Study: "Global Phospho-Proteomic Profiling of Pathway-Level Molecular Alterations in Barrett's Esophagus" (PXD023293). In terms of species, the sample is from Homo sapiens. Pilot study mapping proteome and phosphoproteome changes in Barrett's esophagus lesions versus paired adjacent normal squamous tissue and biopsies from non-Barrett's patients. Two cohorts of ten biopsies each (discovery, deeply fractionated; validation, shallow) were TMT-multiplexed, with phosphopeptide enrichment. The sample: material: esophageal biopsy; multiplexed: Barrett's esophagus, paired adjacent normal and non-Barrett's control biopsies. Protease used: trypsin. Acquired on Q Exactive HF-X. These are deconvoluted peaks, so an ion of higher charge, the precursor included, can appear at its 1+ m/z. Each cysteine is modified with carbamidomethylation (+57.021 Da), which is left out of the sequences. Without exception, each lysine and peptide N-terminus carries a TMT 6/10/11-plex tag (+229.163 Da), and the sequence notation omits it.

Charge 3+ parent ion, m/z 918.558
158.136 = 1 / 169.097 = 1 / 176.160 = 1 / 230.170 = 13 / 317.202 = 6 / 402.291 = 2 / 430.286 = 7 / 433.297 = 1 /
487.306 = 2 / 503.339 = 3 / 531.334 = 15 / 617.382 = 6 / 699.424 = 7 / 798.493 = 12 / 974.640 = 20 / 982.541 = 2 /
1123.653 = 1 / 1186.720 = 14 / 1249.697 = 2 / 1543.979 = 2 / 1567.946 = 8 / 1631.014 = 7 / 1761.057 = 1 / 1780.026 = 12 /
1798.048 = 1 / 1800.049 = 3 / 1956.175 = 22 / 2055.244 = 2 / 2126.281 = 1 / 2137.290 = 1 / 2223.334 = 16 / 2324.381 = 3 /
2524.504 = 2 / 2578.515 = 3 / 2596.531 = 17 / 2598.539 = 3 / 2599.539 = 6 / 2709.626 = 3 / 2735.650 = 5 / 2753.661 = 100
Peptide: SLTPAVPVESKPDKPSGK
Posterior probability: 0.99
Chemical formula: C113[13C]16H217N25[15N]4O35 | Intensity explained: 84% | Measured neutral mass: 2752.652 Da | Order not fixed by the main ion series: P7-E9, P12-D13, P15-S16, G17-K18
Annotated peaks:
ion	m/z
y2	433.297
y4	617.382
y5	974.640
y7	1186.720
y8	1543.979
y9	1631.014
y12	1956.175
y13	2055.244
y14	2126.281
y15	2223.334
y16	2324.381
b1	317.202
b2	430.286
b3	531.334
b5	699.424
b6	798.493
b9	1123.653
b11	1567.946
b13	1780.026
b14	2137.290
a2	402.291
a3	503.339
precursor	2753.661
PA internal	169.097
intact tag	230.170